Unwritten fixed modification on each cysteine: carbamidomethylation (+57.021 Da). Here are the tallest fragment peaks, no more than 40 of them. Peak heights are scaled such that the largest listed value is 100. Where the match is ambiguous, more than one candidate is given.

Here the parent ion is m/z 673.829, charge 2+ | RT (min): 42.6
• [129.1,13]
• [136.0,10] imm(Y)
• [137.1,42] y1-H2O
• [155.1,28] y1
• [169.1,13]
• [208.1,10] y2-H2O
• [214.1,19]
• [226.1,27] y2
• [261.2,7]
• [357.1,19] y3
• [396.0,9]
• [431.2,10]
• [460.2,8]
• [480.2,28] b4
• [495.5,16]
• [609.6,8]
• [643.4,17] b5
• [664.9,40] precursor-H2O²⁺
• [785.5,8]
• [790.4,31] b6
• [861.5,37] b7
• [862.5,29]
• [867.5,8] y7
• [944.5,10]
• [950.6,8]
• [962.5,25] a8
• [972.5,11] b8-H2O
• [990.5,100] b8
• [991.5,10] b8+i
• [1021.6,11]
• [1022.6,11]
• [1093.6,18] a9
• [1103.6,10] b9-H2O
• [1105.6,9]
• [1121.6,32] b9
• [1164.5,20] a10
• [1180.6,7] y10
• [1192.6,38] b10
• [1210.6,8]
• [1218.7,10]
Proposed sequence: R[Label:13C(6)15N(4)]PTDYFAEMAK[Label:13C(6)15N(2)]
Probability correct: 99%
Calculated mass: 1345.6455 Da; Share of listed intensity explained: 73%; Cleavages seen: 8 of 10; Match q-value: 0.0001; Neutral mass: 1345.643 Da; Order taken from the database: P2-D4

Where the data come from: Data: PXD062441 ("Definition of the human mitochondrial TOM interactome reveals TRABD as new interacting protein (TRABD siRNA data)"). organism=Homo sapiens. Recorded for this sample: strain: HEK293 Flp-In T-REx; material: whole cell lysate; medium: SILAC DMEM high glucose with 10% dialyzed FBS; time: 72 h after siRNA transfection; silac mix: TRABD siRNA versus non-targeting siRNA. The protein sample was treated with trypsin for digestion. The instrument was Orbitrap Ascend, and the fragmentation method was HCD. The fragment scans are low resolution (about ±0.5 m/z).